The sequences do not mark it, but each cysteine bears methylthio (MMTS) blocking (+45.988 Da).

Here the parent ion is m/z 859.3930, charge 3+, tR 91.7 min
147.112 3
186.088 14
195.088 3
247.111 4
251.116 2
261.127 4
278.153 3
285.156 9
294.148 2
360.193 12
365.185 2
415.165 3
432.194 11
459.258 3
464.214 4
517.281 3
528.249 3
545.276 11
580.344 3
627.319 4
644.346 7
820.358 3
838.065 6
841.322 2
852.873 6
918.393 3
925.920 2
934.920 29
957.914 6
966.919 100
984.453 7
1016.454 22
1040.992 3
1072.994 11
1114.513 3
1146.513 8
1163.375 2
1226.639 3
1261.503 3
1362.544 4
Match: ANVM[+15.9949]LVPMGATITHDDEAAEEAM[+15.9949]K
Match probability: 99%
Modified residues: oxidation on M4 and oxidation on M23 | Formula: C106H174N28O40S3 | Monoisotopic mass: 2575.1604 Da | Explained intensity: 92% | Cleavages seen: 12 of 23 | Taxon: Heligmosomoides polygyrus | Order taken from the database: A1-N2, G9-I12, H14-E21
Annotation:
147.112 y1
294.148 y2
365.185 y3
1261.503 y11
1362.544 y12
852.873 y16(2+)
918.393 y17(2+)
966.919 y18(2+)
1016.454 y19(2+)
1072.994 y20(2+)
1146.513 y21(2+)
186.088 b2
285.156 b3
432.194 b4
545.276 b5
644.346 b6
934.920 y18-CH4SO(2+)
957.914 y18-H2O(2+)
984.453 y19-CH4SO(2+)
1040.992 y20-CH4SO(2+)
1114.513 y21-CH4SO(2+)
415.165 b4-NH3
528.249 b5-NH3
580.344 b6-CH4SO
627.319 b6-NH3
517.281 a5
838.065 parent-CH4SO(3+)
247.111 VM[+15.9949] internal
261.127 M[+15.9949]L internal
360.193 VM[+15.9949]L internal

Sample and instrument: Species sampled: Heligmosomoides polygyrus bakeri. Experimental condition: material: excretory-secretory products; time: L4 stage (6 days post infection). Proteins were digested with trypsin. Which instrument? LTQ Orbitrap Elite.